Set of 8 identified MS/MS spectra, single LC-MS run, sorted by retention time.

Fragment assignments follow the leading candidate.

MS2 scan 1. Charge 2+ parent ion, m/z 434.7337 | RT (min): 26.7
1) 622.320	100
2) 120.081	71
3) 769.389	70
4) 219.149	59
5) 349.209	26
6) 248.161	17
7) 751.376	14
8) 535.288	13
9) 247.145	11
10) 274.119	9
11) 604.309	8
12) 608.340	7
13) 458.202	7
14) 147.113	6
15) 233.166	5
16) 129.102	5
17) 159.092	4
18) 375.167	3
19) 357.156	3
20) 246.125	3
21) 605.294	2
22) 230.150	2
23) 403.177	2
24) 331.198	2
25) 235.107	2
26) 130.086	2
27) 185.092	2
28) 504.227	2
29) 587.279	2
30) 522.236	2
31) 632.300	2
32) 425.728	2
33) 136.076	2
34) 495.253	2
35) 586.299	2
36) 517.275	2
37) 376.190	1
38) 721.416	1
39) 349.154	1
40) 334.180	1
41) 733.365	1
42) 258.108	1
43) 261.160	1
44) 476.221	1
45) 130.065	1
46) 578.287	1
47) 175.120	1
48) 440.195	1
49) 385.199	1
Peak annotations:
ion	m/z
y5+	622.32
imm. F	120.08
y6+	769.39
a2+	219.15
y3+	349.21
y2+	248.16
y6-H2O+	751.38
y4+	535.29
b2+	247.15
internal-SW	274.12
y5-H2O+	604.31
y1+	147.11
y1-H2O+	129.10
imm. W	159.09
internal-SWT	375.17
internal-SWT-H2O	357.16
internal-SW-CO	246.13
y5-NH3+	605.29
y2-H2O+	230.15
y3-H2O+	331.20
internal-FS	235.11
y1-NH3+	130.09
internal-FSWT	522.24
prec-H2O++	425.73
y4-H2O+	517.28
y6-H2O++	376.19
b3+	334.18
y6++	385.20
ID: VFSWTTK
ID confidence: 99%
Monoisotopic mass: 867.4491 Da; Precursor mass error: +4.4 ppm; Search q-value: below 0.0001

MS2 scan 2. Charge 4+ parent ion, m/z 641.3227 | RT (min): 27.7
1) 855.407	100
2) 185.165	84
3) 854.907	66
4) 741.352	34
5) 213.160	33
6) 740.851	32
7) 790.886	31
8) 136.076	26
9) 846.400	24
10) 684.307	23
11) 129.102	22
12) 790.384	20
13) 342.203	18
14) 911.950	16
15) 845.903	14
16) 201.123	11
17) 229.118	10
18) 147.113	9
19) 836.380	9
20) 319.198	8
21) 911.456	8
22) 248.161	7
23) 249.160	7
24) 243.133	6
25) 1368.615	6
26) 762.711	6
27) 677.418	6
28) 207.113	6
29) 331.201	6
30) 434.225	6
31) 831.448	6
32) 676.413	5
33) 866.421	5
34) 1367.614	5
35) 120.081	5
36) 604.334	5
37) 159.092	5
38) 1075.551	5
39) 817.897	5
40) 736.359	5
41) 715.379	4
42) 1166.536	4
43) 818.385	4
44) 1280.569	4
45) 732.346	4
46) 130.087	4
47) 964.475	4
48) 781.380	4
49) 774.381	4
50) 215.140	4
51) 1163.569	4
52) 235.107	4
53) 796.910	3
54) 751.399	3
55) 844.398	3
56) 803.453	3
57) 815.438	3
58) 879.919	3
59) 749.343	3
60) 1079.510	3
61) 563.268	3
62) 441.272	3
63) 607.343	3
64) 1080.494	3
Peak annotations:
ion	m/z
imm. Y	136.08
y1-H2O+	129.10
y1+	147.11
b8-NH3+	911.46
a2+	249.16
y19+++	762.71
y10+++	434.23
b7+	831.45
y14++	866.42
y13++	817.90
y12++	736.36
y1-NH3+	130.09
y6+	781.38
a7+	803.45
ID: YINRVNAPYGNYDKLEDYVQK
ID confidence: 90%
Monoisotopic mass: 2561.2551 Da; Precursor mass error: +2.6 ppm; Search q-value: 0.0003

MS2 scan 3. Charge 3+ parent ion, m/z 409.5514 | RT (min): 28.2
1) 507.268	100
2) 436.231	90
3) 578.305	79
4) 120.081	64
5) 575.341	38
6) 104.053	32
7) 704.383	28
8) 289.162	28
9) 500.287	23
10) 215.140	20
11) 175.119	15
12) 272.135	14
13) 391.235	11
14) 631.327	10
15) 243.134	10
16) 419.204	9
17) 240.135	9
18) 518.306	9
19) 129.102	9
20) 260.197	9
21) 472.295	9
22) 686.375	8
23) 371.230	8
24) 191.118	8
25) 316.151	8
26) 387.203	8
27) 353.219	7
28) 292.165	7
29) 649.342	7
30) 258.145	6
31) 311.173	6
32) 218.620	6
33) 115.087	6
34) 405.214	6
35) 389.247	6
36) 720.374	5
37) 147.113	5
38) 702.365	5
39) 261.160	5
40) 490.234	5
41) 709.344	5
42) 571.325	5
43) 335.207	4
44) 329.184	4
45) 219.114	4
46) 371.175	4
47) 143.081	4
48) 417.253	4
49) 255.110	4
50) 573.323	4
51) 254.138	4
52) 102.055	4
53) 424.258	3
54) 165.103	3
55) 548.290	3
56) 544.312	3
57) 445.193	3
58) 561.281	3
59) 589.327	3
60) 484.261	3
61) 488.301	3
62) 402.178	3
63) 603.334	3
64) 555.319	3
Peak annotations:
ion	m/z
y4+	507.27
y3+	436.23
y5+	578.31
imm. F	120.08
imm. M	104.05
y2+	289.16
b4-H2O+	500.29
y1+	175.12
y2-NH3+	272.14
b5-H2O+	631.33
y3-NH3+	419.20
b2-H2O+	240.14
b3+	371.23
internal-AF-CO	191.12
b7-H2O++	387.20
b3-H2O+	353.22
b5+	649.34
b2+	258.15
y3++	218.62
internal-AA-CO	115.09
b6+	720.37
b6-H2O+	702.37
internal-IF	261.16
y6+	709.34
internal-AF	219.11
internal-AA	143.08
y4++	254.14
a1+	102.06
y5-NH3+	561.28
ID: EKIFMAAFNR
ID confidence: 99%
Monoisotopic mass: 1225.6278 Da; Precursor mass error: +3.7 ppm; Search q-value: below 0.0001

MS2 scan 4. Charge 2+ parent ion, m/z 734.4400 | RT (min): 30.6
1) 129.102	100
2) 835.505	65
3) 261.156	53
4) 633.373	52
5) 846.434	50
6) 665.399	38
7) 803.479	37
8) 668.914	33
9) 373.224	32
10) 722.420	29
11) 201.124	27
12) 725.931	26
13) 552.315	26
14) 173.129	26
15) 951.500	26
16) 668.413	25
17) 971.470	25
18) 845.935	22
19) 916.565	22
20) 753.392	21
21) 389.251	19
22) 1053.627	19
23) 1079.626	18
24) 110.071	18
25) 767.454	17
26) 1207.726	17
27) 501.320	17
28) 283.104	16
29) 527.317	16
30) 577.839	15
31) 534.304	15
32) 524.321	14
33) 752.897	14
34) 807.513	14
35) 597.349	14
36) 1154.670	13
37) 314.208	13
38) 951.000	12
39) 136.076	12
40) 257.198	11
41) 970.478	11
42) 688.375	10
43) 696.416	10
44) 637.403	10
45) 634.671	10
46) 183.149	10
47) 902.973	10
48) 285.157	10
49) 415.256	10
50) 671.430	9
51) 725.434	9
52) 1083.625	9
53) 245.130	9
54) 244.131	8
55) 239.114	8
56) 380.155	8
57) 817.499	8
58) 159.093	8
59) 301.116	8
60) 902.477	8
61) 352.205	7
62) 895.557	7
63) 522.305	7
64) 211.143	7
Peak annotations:
ion	m/z
b8+	835.51
y2+	261.16
y5+	633.37
b6+	665.40
y7+	803.48
b12++ isotope	668.91
internal-PFK	373.22
b7+	722.42
b2+	201.12
prec-NH3++	725.93
b5+	552.32
a2+	173.13
b12++	668.41
y8+	916.57
y3+	389.25
y9+	1053.63
b10+	1079.63
imm. H	110.07
b11+	1207.73
internal-PFKK	501.32
y9++	527.32
y10++	577.84
b5-H2O+	534.30
a5+	524.32
a8+	807.51
y10+	1154.67
b3+	314.21
internal-KK	257.20
a6+	637.40
internal-LP-CO	183.15
b4+	415.26
prec-H2O++	725.43
internal-PF	245.13
y2-NH3+	244.13
internal-TH	239.11
b8-H2O+	817.50
internal-LP	211.14
ID: SLLTHLGLPFKKN
ID confidence: 99%
Monoisotopic mass: 1466.8609 Da; Precursor mass error: +3.1 ppm; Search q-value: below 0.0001

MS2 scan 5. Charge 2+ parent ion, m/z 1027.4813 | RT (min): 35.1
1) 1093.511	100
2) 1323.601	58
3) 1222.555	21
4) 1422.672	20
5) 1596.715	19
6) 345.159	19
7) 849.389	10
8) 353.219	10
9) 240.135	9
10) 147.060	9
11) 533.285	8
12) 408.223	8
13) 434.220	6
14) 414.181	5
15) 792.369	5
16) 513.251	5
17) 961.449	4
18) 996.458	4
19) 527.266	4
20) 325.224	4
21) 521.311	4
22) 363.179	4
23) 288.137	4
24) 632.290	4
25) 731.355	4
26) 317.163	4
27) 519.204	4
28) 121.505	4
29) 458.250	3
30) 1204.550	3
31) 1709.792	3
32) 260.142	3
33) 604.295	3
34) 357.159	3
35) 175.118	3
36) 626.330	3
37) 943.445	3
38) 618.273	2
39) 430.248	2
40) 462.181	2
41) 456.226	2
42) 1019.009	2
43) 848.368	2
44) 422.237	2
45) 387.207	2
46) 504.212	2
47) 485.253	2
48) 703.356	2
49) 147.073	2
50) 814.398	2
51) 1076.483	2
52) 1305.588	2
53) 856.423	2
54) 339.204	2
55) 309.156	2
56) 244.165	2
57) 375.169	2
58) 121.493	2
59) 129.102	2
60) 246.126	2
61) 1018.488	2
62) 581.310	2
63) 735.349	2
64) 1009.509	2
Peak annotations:
ion	m/z
y11+	1093.51
y13+	1323.60
y12+	1222.56
y14+	1422.67
y15+	1596.72
b3+	345.16
y9+	849.39
y5+	533.29
y4+	434.22
y8+	792.37
b8+	961.45
y10+	996.46
y3+	363.18
internal-C[+71.0371]L	288.14
b5+	632.29
b6+	731.36
a3+	317.16
internal-GC[+71.0371]LC[+71.0371]	519.20
b4+	458.25
y12-H2O+	1204.55
y16+	1709.79
internal-C[+71.0371]L-CO	260.14
a5+	604.30
internal-C[+71.0371]VT-H2O	357.16
y1+	175.12
b8-H2O+	943.45
a4+	430.25
internal-C[+71.0371]LC[+71.0371]	462.18
internal-LC[+71.0371]V	387.21
internal-C[+71.0371]VTE	504.21
b7-H2O+	814.40
y11-NH3+	1076.48
y13-H2O+	1305.59
internal-C[+71.0371]VT	375.17
y7+	735.35
ID: IGC[+71.0371]LC[+71.0371]VTEPFGGSDVAGMR
ID confidence: 90%

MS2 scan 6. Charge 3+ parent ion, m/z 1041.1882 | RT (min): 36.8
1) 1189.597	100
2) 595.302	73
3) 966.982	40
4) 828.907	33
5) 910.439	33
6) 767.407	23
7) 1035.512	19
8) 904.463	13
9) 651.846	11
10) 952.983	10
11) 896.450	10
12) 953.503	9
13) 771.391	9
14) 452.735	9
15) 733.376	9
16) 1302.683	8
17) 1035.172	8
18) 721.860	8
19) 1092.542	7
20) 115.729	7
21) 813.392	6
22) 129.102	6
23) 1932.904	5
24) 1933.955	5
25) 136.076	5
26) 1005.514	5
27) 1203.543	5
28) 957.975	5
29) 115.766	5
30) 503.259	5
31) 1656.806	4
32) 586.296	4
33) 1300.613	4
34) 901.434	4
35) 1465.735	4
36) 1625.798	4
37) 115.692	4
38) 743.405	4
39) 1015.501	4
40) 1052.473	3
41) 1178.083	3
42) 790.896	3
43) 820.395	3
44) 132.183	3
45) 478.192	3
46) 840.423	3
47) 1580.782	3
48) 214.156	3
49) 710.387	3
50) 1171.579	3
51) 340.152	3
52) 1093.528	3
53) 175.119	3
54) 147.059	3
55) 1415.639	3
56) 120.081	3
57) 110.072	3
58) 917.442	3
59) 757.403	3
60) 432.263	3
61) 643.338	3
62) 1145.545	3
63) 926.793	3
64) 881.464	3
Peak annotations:
ion	m/z
y11+	1189.60
y11++	595.30
b15++	966.98
b13++	828.91
b14++	910.44
y7+	767.41
prec-NH3+++	1035.51
y8+	904.46
y12++	651.85
b12++	771.39
y8++	452.74
y13++	733.38
y12+	1302.68
b11++	721.86
y10+	1092.54
imm. Y	136.08
y9+	1005.51
b15-H2O++	957.98
y9++	503.26
b13+	1656.81
y11-H2O++	586.30
b14-H2O++	901.43
y13+	1465.74
b6+	743.41
b16++	1015.50
b19++	1178.08
y14++	790.90
b13-NH3++	820.40
y15++	840.42
y14+	1580.78
y6+	710.39
y11-H2O+	1171.58
y1+	175.12
imm. F	120.08
imm. H	110.07
ID: KTDEIRPIWC[+71.0371]EVDYLPSTHGSSIFTR
ID confidence: 90%

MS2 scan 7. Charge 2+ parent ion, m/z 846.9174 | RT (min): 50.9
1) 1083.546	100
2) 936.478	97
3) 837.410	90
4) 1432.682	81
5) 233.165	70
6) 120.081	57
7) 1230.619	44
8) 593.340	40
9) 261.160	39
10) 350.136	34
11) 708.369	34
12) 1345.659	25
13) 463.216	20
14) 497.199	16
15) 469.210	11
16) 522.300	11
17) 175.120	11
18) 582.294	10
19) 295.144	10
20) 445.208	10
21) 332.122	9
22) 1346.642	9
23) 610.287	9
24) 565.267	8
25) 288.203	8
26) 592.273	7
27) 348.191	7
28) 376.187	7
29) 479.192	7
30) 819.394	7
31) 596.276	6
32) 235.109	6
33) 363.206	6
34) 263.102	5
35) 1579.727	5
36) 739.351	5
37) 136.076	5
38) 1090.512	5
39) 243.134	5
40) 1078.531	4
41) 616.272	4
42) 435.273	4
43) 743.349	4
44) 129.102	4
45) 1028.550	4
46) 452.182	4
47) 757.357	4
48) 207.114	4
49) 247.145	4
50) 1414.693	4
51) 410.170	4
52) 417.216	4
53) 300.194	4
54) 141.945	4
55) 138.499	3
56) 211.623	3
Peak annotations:
ion	m/z
y9+	1083.55
y8+	936.48
y7+	837.41
y12+	1432.68
a2+	233.17
imm. F	120.08
y10+	1230.62
y5+	593.34
b2+	261.16
internal-FSD	350.14
y6+	708.37
y11+	1345.66
b4+	463.22
y4+	522.30
y1+	175.12
a5+	582.29
internal-FF	295.14
b4-H2O+	445.21
internal-FSD-H2O	332.12
b5+	610.29
y2+	288.20
b5-H2O+	592.27
b3+	348.19
internal-FVE	376.19
y7-H2O+	819.39
internal-FS	235.11
internal-DF	263.10
y13+	1579.73
b6-H2O+	739.35
y3+	435.27
b6+	757.36
internal-FS-CO	207.11
internal-FV	247.15
internal-DFF	410.17
ID: LFSDFFVEDASFLR
ID confidence: 99%
Monoisotopic mass: 1691.8195 Da; Precursor mass error: +0.4 ppm; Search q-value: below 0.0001

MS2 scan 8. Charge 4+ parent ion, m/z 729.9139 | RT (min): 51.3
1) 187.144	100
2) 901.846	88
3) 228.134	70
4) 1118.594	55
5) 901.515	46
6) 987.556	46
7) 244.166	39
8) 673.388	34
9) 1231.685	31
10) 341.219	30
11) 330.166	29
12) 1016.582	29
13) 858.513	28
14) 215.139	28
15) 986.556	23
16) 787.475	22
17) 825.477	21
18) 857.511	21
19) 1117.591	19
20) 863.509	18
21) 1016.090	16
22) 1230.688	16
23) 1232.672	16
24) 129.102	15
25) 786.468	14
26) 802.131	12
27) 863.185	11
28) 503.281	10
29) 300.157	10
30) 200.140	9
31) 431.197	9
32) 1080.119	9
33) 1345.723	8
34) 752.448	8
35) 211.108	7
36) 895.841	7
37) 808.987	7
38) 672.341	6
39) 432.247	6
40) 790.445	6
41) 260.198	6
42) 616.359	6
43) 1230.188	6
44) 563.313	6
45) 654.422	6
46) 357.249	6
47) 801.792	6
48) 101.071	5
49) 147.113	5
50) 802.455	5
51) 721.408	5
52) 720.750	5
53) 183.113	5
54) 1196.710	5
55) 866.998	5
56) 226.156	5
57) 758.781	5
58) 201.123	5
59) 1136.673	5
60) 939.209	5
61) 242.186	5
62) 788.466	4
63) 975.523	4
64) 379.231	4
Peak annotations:
ion	m/z
a2+	187.14
y25+++ isotope	901.85
y25+++	901.52
y18++	987.56
y2+	244.17
b3+	330.17
b2+	215.14
y23+++	825.48
y16-H2O++	857.51
y19++	1016.09
y1-H2O+	129.10
y22+++ isotope	802.13
internal-DIA	300.16
internal-DIAM	431.20
y20++	1080.12
y14++	752.45
y15++	808.99
y6+	654.42
y3+	357.25
y22+++	801.79
y1+	147.11
y11+	1196.71
y2-H2O+	226.16
y21++	1136.67
y26+++	939.21
ID: TLDIAMLKGEIDIAVHSLKDVPTVLPK
ID confidence: 90%
Monoisotopic mass: 2915.6406 Da; Precursor mass error: -4.8 ppm; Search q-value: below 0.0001
Likely also present: INIMEALGLAGDLK [z=2] - b2+ 228.13, y2+ 260.20, b3+ 341.22, y4+ 432.25, y5+ 503.28, b6+ 672.34, y7+ 673.39, y8+ 786.47, y10+ 986.56, y11+ 1117.59

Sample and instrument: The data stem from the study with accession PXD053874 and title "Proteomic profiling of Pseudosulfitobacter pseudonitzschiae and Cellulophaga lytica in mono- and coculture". The study covers Cellulophaga lytica and Pseudosulfitobacter pseudonitzschiae. Sample details: material: cells from agar colonies; medium: RMAR agar (1.2% agar). Proteolytic enzyme: trypsin. Instrument: Orbitrap Exploris 480, HCD.